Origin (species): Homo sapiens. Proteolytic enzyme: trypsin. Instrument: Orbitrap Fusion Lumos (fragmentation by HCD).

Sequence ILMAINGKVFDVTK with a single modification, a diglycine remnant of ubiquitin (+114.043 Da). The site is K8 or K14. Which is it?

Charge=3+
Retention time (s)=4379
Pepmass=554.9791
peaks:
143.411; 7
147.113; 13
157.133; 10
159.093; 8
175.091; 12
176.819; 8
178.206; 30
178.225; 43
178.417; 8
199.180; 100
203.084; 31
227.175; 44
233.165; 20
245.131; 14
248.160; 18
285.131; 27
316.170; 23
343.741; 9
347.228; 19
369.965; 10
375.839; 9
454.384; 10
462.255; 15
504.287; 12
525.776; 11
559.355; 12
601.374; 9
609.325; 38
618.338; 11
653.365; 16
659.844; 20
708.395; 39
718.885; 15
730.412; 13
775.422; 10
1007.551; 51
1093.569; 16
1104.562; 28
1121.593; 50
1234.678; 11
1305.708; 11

It is K8, and not K14, that fits y2 at 248.160, y3 at 347.228 and y6 at 708.395. The location is K8: ILMAINGK[+114.0429]VFDVTK.

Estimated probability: 0.99
Peak annotations: y1 (147.113) | internal-MA-CO (175.091) | a2 (199.180) | internal-MA (203.084) | b2 (227.175) | internal-LM (245.131) | y2 (248.160) | internal-LMA (316.170) | y3 (347.228) | y4 (462.255) | y5 (609.325) | y11(2+) (653.365) | y6 (708.395) | y12(2+) (718.885) | y13(2+) (775.422) | y8 (1007.551) | y9-NH3 (1104.562) | y9 (1121.593) | y10 (1234.678) | y11 (1305.708)